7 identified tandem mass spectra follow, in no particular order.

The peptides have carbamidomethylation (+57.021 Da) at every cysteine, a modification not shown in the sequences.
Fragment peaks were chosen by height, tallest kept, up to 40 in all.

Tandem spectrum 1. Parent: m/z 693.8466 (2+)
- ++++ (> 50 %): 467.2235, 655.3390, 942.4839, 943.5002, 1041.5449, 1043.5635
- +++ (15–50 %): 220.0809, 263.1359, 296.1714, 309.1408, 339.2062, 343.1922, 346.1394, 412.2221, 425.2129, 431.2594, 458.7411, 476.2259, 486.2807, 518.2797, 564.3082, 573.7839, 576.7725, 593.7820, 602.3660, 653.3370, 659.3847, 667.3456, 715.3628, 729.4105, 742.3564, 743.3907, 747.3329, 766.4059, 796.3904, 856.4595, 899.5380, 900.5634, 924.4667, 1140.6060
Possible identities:
* DMVVSLSHELEK [probable, 90%]
Matched peaks: 518.28: y4 | 655.34: y5 | 742.36: y6 | 942.48: y8 | 1041.54: y9 | 1140.61: y10 | 346.14: b3 | 924.47: y8-H2O | 425.21: internal-SLSH | 467.22: internal-LSHE

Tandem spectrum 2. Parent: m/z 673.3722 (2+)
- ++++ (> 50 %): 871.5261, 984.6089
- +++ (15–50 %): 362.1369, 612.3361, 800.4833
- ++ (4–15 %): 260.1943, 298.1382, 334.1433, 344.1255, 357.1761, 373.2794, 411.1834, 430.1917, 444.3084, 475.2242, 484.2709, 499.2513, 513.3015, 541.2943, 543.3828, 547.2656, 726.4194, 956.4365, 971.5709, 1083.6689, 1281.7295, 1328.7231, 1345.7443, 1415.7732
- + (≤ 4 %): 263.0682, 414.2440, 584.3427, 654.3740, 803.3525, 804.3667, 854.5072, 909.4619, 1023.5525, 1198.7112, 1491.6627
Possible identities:
* M(+15.99)DVLAQEVALLK [confident, 99%]
Matched peaks: 260.19: y2 | 373.28: y3 | 543.38: y5 | 800.48: y7 | 871.53: y8 | 984.61: y9 | 1083.67: y10 | 1198.71: y11 | 263.07: b2 | 362.14: b3 | 475.22: b4 | 803.35: b7 | 854.51: y8-NH3 | 298.14: b3-CH4SO | 344.13: b3-H2O | 909.46: b9-CH4SO | 956.44: b9-NH3 | 334.14: a3 | 357.18: internal-QEV

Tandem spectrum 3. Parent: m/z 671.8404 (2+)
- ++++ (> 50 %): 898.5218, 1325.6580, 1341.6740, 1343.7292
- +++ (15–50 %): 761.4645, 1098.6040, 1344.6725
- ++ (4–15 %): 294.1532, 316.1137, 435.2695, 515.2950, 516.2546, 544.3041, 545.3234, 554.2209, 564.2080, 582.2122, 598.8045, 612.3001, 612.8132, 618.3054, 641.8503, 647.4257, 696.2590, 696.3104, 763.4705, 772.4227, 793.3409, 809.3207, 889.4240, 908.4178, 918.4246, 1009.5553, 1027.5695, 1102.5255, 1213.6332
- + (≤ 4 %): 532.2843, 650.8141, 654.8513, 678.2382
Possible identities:
* EDAEHNLVLFR [confident, 99%]
Matched peaks: 435.27: y3 | 647.43: y5 | 761.46: y6 | 898.52: y7 | 1027.57: y8 | 1098.60: y9 | 1213.63: y10 | 316.11: b3 | 582.21: b5 | 696.26: b6 | 908.42: b8 | 1009.56: y8-H2O | 598.80: y10-NH3²⁺ | 564.21: b5-H2O | 678.24: b6-H2O | 554.22: a5

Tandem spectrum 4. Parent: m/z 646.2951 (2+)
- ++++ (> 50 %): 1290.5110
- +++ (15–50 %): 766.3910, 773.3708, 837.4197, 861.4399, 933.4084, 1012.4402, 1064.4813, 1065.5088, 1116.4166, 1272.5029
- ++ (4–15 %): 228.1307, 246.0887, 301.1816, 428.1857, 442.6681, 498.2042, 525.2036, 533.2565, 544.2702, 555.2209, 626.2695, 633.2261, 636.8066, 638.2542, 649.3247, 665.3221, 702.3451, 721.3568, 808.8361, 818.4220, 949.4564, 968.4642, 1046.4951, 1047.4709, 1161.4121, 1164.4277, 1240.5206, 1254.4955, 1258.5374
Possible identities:
* NMLCAGTQDPGK [probable, 90%]
Matched peaks: 301.18: y3 | 544.27: y5 | 702.35: y7 | 773.37: y8 | 933.41: y9 | 1046.50: y10 | 246.09: b2

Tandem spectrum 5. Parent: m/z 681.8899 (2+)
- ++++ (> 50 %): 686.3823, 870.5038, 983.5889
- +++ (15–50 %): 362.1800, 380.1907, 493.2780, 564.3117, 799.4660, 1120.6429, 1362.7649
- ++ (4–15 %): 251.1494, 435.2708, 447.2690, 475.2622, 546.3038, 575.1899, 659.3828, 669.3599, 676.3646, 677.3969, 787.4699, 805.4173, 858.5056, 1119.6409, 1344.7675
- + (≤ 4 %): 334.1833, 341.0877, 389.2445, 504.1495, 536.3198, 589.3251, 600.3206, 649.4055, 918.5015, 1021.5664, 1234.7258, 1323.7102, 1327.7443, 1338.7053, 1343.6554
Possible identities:
* ELHLAIPAEITR [confident, 99%]
Matched peaks: 389.24: y3 | 589.33: y5 | 686.38: y6 | 799.47: y7 | 870.50: y8 | 983.59: y9 | 1120.64: y10 | 380.19: b3 | 493.28: b4 | 564.31: b5 | 677.40: b6 | 669.36: y6-NH3 | 362.18: b3-H2O | 475.26: b4-H2O | 546.30: b5-H2O | 659.38: b6-H2O | 536.32: a5 | 649.41: a6 | 1362.76: precursor | 251.15: internal-LH | 435.27: internal-LHLA

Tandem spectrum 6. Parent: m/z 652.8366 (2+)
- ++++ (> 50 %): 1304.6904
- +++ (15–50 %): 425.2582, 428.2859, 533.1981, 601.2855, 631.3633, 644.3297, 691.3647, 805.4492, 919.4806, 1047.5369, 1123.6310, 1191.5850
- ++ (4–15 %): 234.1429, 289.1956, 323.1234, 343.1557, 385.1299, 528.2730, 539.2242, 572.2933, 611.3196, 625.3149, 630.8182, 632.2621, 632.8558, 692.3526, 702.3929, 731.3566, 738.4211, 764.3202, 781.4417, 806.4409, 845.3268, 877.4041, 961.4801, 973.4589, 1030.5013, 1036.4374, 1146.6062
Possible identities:
* GTVQDLEHHLR [confident, 99%]
Matched peaks: 425.26: y3 | 691.36: y5 | 919.48: y7 | 1047.54: y8 | 1146.61: y9 | 1030.50: y8-NH3 | 644.33: precursor-NH3²⁺

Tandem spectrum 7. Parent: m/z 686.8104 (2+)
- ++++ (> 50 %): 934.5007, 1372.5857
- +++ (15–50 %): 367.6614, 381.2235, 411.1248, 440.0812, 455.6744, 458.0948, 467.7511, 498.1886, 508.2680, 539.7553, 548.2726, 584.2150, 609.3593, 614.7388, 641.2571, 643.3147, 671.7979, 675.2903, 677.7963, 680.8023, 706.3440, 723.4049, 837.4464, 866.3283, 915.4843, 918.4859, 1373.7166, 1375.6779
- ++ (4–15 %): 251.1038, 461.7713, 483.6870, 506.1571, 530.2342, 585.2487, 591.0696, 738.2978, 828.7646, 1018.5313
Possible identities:
* DYCPNNFTTLK [probable, 90%]
Matched peaks: 609.36: y5 | 723.40: y6 | 837.45: y7 | 934.50: y8 | 467.75: y8²⁺ | 251.10: a2

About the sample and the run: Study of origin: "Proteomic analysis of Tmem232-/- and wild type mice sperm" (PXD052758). The biological material was derived from Mus musculus. Proteins were cut into peptides with trypsin. What were the spectra measured on? timsTOF Pro. Note that fragments of known charge are reported as if singly charged.